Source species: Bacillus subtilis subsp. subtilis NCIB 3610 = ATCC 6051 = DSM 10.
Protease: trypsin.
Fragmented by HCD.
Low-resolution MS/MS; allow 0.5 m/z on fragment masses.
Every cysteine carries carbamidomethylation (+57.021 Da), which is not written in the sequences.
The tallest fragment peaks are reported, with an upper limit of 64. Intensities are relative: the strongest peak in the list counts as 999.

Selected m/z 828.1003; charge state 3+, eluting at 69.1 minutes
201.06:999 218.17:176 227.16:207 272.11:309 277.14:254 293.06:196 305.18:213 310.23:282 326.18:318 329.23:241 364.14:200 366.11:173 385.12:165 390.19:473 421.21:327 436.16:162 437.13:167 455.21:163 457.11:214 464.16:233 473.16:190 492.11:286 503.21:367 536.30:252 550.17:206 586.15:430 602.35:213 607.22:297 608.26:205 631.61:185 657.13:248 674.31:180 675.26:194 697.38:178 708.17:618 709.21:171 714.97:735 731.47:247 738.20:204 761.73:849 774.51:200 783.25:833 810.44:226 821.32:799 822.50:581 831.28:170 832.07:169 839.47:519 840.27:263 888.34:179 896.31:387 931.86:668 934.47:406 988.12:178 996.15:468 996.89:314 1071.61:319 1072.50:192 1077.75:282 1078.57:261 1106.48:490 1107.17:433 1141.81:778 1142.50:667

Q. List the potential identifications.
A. SLAGYEAILHDIQHLLTGNMSAK
Confidence: very strong

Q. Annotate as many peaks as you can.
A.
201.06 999 b2
218.17 176 y2
227.16 207 ?
272.11 309 b3
277.14 254 ?
293.06 196 ?
305.18 213 y3
310.23 282 ?
326.18 318 ?
329.23 241 b4
364.14 200 ?
366.11 173 ?
385.12 165 ?
390.19 473 ?
421.21 327 ?
436.16 162 y4
437.13 167 ?
455.21 163 ?
457.11 214 ?
464.16 233 a5
473.16 190 ?
492.11 286 b5
503.21 367 ?
536.30 252 y10^2
550.17 206 y5
586.15 430 b11^2
602.35 213 ?
607.22 297 y6
608.26 205 ?
631.61 185 ?
657.13 248 y12^2
674.31 180 b7-18
675.26 194 ?
697.38 178 b13-18^2
708.17 618 y7
709.21 171 y7 M+1
714.97 735 ?
731.47 247 ?
738.20 204 ?
761.73 849 y21^3
774.51 200 ?
783.25 833 y14^2
810.44 226 ?
821.32 799 y8
822.50 581 ?
831.28 170 ?
832.07 169 ?
839.47 519 y15^2
840.27 263 ?
888.34 179 ?
896.31 387 y16^2
931.86 668 y17^2
934.47 406 y9
988.12 178 ?
996.15 468 y18^2
996.89 314 ?
1071.61 319 y10
1072.50 192 y10 M+1
1077.75 282 y19^2
1078.57 261 ?
1106.48 490 y20^2
1107.17 433 ?
1141.81 778 y21^2
1142.50 667 ?

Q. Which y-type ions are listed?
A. y2, y3, y4, y5, y6, y7, y8, y9, y10, y12, y14, y15, y16, y17, y18, y19, y20 and y21.

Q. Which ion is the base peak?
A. m/z 201.06 represents b2, namely the first 2 residues (SL), charge 1+.